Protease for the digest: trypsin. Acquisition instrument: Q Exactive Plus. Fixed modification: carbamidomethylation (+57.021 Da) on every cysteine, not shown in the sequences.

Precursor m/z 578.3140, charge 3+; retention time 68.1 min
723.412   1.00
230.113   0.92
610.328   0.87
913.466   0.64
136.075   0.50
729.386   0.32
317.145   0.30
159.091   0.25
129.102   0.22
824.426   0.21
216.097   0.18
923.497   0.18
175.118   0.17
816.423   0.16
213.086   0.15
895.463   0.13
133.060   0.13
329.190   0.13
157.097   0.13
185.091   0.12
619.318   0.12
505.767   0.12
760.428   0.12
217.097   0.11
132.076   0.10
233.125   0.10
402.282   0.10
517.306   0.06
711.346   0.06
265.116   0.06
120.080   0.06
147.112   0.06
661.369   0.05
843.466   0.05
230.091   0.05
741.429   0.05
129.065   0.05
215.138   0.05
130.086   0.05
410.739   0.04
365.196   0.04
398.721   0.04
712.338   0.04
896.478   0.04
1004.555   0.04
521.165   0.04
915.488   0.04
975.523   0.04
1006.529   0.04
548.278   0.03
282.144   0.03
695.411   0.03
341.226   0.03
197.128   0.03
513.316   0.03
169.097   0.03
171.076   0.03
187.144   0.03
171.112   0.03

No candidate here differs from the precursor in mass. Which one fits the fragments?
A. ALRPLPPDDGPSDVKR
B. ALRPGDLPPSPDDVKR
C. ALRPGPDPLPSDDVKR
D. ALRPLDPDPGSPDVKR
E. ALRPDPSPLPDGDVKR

B, that is, ALRPGDLPPSPDDVKR.

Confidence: 99%
Peak annotations: internal-PS-CO 157.097; y1 175.118; internal-PS 185.091; internal-PD 213.086; internal-PPS 282.144; b3 341.226; y6^2 365.196; y3 402.282; b8^2 410.739; y9^2 505.767; y4 517.306; b6 610.328; b7 723.412; y6 729.386; y7 816.423; y8-H2O 895.463; y8 913.466; b10 1004.555